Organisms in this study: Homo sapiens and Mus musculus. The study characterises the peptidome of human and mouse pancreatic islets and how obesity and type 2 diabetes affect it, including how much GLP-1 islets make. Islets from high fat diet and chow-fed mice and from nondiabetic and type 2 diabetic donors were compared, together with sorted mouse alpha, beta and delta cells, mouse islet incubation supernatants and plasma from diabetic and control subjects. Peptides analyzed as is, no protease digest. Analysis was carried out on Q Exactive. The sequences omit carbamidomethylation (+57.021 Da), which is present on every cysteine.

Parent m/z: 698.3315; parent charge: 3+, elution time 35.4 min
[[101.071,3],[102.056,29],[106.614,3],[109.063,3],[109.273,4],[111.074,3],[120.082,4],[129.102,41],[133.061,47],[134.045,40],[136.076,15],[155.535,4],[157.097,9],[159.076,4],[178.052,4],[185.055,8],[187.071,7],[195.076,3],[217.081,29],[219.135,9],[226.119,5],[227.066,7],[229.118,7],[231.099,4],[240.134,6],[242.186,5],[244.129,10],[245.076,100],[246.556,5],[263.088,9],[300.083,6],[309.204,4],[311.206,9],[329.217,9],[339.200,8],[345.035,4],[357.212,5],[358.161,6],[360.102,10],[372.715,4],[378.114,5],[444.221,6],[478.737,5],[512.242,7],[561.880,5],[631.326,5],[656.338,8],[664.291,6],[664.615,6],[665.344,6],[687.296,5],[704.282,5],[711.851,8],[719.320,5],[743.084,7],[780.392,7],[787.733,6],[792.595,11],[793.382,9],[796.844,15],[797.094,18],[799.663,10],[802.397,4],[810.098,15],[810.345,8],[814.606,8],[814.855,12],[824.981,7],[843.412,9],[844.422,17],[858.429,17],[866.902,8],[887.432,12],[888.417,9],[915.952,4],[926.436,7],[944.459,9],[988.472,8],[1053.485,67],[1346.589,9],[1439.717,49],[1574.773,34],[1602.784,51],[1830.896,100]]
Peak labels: {"y1 +D": 134.045, "y2 +E": 263.088, "y3 +D": 378.114, "b2 +VG": 157.097, "b3 +S": 244.129, "b4 +L": 357.212, "b8": 843.412, "b9 +T": 944.459, "b12++ +PNR": 656.338, "b13 +Q": 1439.717, "b14 +Y": 1602.784, "b15++ +L": 858.429, "b16 +D": 1830.896, "b16++": 915.952, "y2-H2O": 245.076, "y3-H2O": 360.102, "b3-H2O": 226.119, "b4-H2O": 339.200, "b13-NH3++": 711.851, "b14-NH3++": 793.382, "a2": 129.102, "a4": 329.217, "internal DT": 217.081, "internal LD": 229.118, "internal LK": 242.186, "internal LDE": 358.161, "imm Q": 101.071, "imm E": 102.056, "imm Y": 136.076}
Candidates:
- VGSLKNEDTPNRQYLDED - 99%
PTMs: none | Molecular formula: C87H137N25O35 | Calculated monoisotopic mass: 2091.9709 Da | Matched intensity: 54% | Backbone bonds with an ion: 11 of 17 | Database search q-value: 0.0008 | Protein: Secretogranin-2 (Scg2, Q03517) | Neutral mass: 2091.973 Da